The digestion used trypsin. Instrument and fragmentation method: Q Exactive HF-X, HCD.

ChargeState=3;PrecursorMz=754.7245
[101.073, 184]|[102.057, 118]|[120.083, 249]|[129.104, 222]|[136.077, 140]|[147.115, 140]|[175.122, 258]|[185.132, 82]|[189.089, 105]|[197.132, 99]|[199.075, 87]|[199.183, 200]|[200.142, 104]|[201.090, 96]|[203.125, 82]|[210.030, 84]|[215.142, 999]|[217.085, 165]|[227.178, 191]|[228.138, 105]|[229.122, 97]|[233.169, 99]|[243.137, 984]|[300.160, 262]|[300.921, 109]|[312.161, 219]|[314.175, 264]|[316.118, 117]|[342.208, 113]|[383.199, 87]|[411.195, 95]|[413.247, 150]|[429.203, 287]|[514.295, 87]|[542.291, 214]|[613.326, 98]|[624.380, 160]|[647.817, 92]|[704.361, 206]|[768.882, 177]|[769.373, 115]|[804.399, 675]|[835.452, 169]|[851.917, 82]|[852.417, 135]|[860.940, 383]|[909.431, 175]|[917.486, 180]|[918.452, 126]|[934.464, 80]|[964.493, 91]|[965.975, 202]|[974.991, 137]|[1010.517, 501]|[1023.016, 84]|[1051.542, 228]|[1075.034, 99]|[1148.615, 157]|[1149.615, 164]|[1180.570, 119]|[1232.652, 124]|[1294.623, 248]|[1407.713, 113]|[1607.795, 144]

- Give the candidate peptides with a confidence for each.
  LEADLIAELNESEQQEFKR
Chance of being right: 0.99
Lower-ranked matches: nothing close

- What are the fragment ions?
  175.122 -> y1; 835.452 -> y6; 964.493 -> y7; 1051.542 -> y8; 1180.570 -> y9; 1294.623 -> y10; 647.817 -> y10++; 1407.713 -> y11; 704.361 -> y11++; 768.882 -> y12++; 1607.795 -> y13; 804.399 -> y13++; 860.940 -> y14++; 917.486 -> y15++; 974.991 -> y16++; 1010.517 -> y17++; 1075.034 -> y18++; 243.137 -> b2; 314.175 -> b3; 429.203 -> b4; 542.291 -> b5; 852.417 -> y14-NH3++; 411.195 -> b4-H2O; 215.142 -> a2; 514.295 -> a5; 185.132 -> int(IA); 189.089 -> int(ES-CO); 199.075 -> int(ES-H2O); 199.183 -> int(LI-CO); 200.142 -> int(LN-CO); 201.090 -> int(EA); 217.085 -> int(ES); 227.178 -> int(LI); 228.138 -> int(LN); 229.122 -> int(DL); 300.160 -> int(ADL); 316.118 -> int(EAD); 342.208 -> int(DLI); 413.247 -> int(ADLI); 101.073 -> Imm-Q; 102.057 -> Imm-E; 120.083 -> Imm-F